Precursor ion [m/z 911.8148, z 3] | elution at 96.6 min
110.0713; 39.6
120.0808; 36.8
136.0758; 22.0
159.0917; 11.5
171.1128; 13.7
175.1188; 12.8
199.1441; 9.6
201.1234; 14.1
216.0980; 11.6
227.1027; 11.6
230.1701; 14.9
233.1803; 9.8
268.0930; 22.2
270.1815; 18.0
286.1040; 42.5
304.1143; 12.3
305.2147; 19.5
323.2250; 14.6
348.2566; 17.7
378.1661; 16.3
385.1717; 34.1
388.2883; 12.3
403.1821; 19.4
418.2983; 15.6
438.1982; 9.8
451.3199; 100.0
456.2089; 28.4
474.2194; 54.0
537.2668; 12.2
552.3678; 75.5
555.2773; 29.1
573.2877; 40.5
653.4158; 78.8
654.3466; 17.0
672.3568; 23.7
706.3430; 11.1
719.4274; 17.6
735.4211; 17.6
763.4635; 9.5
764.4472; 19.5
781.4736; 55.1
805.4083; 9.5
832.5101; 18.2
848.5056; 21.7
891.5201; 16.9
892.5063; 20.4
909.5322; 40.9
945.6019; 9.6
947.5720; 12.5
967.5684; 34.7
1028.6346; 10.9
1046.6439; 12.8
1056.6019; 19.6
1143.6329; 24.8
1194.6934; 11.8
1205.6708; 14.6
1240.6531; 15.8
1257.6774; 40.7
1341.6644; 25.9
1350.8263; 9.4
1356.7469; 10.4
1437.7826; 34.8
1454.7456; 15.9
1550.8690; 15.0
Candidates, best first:
1. DSTVAVVVYDITNVNSFQQTTK[TMTpro]	99%
Chemical formula: C114[13C]7H194N28[15N]2O41 | Precursor error: +1.2 ppm | Intensity explained: 66% | Backbone bonds with an ion: 14 of 21 | Precursor neutral mass: 2732.423 Da
Fragment ions: {"120.0808": "immonium F", "136.0758": "immonium Y", "171.1128": "VA internal", "199.1441": "VV internal", "201.1234": "TV internal", "216.0980": "TN internal", "270.1815": "VAV internal", "286.1040": "b3-H2O", "304.1143": "b3", "305.2147": "tag ion", "378.1661": "VYD internal", "385.1717": "b4-H2O", "403.1821": "b4", "451.3199": "y1", "456.2089": "b5-H2O", "474.2194": "b5", "552.3678": "y2", "555.2773": "b6-H2O", "573.2877": "b6", "653.4158": "y3", "654.3466": "b7-H2O", "672.3568": "b7", "763.4635": "y4-H2O", "764.4472": "y4-NH3", "781.4736": "y4", "891.5201": "y5-H2O", "892.5063": "y5-NH3", "909.5322": "y5", "1056.6019": "y6", "1143.6329": "y7", "1240.6531": "y8-NH3", "1257.6774": "y8", "1356.7469": "y9"}

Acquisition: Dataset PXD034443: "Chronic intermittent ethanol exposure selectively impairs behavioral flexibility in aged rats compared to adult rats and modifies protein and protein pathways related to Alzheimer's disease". Source organism: Rattus norvegicus. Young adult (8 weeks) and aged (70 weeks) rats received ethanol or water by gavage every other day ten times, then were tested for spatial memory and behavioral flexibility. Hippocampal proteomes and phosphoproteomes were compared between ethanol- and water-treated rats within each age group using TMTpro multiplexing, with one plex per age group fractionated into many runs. Experimental condition: material: hippocampus; time: aged (70 weeks old at start); tmt mix: ethanol gavage and water gavage rats; fraction: 23. Digestion was done with trypsin. Recorded on Q Exactive HF.